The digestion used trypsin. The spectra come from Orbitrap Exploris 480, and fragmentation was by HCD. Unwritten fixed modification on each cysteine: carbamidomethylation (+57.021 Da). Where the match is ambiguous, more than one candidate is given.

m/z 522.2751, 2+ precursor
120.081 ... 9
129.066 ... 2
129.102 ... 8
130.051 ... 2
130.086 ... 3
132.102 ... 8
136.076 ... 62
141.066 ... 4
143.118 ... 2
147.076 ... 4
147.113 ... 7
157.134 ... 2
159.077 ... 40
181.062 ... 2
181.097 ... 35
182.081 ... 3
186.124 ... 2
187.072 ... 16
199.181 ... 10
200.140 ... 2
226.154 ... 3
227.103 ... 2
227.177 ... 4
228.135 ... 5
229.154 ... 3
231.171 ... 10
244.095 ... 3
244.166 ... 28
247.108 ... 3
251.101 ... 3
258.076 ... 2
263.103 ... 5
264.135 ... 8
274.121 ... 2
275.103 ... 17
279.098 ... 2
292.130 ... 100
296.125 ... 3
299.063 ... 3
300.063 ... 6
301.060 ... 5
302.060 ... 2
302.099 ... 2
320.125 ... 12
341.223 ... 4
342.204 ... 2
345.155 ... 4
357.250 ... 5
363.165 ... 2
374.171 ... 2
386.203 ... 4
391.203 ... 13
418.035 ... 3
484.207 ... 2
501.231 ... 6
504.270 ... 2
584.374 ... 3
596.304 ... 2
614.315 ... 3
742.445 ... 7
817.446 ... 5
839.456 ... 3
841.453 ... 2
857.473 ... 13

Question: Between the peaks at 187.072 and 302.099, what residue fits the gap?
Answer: With a residue mass of 115.027, aspartate (D) matches the gap of 115.027.

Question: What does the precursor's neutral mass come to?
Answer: The value is 1042.536 Da, the product of (m/z − 1.00728) and 2.

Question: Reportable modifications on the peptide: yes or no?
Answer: Nope.

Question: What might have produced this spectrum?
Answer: DADGTNLLPK
Confidence in the match: very high
Could also be: -

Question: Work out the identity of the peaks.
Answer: 129.102 y1-H2O | 130.086 y1-NH3 | 147.113 y1 | 159.077 a2 | 187.072 b2 | 226.154 y2-H2O | 244.095 ADG internal | 244.166 y2 | 302.099 b3 | 357.250 y3 | 386.203 GTNL internal | 584.374 y5 | 742.445 y7 | 839.456 y8-H2O | 857.473 y8